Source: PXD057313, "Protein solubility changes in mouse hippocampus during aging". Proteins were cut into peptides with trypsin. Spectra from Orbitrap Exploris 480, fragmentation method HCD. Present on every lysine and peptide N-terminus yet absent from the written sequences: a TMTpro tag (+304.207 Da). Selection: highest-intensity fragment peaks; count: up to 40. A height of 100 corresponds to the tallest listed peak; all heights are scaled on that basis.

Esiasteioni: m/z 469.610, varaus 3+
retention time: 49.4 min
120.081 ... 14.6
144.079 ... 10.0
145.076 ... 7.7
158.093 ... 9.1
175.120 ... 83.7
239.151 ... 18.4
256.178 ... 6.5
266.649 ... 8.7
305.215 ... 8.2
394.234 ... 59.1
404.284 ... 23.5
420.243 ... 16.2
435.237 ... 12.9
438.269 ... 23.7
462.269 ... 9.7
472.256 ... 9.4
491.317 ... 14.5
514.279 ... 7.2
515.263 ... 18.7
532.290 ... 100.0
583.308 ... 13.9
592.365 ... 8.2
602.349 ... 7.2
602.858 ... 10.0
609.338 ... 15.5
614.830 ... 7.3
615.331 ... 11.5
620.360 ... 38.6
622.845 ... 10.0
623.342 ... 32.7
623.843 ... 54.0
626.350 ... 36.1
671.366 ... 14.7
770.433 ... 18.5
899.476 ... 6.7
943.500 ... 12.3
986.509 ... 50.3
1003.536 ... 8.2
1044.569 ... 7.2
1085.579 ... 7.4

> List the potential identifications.
VSEVRPPYR
Certainty: confident, 99%
Lower-ranked matches: nothing close

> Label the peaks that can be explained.
- y1-NH3, 158.093
- y1, 175.120
- internal VR, 256.178
- y4++, 266.649
- whole tag, 305.215
- y6++, 394.234
- b1, 404.284
- y3, 435.237
- b5++, 438.269
- internal SEVR, 472.256
- b2, 491.317
- y4-H2O, 514.279
- y4-NH3, 515.263
- y4, 532.290
- a3, 592.365
- b3-H2O, 602.349
- b3, 620.360
- y5-NH3, 671.366
- y6-NH3, 770.433
- y7-NH3, 899.476
- y8-NH3, 986.509
- y8, 1003.536